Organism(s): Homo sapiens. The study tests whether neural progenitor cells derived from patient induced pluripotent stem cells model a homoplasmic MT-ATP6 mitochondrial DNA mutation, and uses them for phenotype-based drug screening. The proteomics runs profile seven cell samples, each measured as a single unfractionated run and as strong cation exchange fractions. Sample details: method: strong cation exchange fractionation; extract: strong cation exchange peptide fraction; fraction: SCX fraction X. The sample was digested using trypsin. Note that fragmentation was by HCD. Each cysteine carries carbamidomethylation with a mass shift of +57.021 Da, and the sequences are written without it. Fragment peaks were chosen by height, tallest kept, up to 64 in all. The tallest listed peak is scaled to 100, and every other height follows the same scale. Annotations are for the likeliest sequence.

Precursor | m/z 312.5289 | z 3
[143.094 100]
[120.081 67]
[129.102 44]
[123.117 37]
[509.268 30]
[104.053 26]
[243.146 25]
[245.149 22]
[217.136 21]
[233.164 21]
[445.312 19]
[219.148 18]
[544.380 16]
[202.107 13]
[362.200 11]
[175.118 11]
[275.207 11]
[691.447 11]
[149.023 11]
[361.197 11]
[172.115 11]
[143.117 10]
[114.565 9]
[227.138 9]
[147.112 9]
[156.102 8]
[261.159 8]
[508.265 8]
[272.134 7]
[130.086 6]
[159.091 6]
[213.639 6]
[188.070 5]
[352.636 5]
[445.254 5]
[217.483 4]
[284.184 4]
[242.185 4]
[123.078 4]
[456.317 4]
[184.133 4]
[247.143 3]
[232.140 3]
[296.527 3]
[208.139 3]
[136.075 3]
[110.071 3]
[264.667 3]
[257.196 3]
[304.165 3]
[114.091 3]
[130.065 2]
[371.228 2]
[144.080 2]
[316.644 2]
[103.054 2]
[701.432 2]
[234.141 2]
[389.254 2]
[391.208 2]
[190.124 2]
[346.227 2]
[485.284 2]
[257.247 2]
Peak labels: {"y1+ +K": 147.11, "y2+ +K": 275.21, "y4+ +GI": 445.31, "y5+ +V": 544.38, "y6+ +F": 691.45, "y6++": 346.23, "y1-H2O+": 129.10, "y1-NH3+": 130.09, "y2-H2O+": 257.20, "a2+": 217.14, "int FVG": 304.17, "imm(M)": 104.05, "imm(F)": 120.08}
Top candidate: MIFVGIKK - 99%
PTMs: none; Formula: C45H78N10O9S; Calculated mass: 934.5674 Da; Error: -2.7 ppm; Bonds covered: 5 of 7; Observed mass: 934.565 Da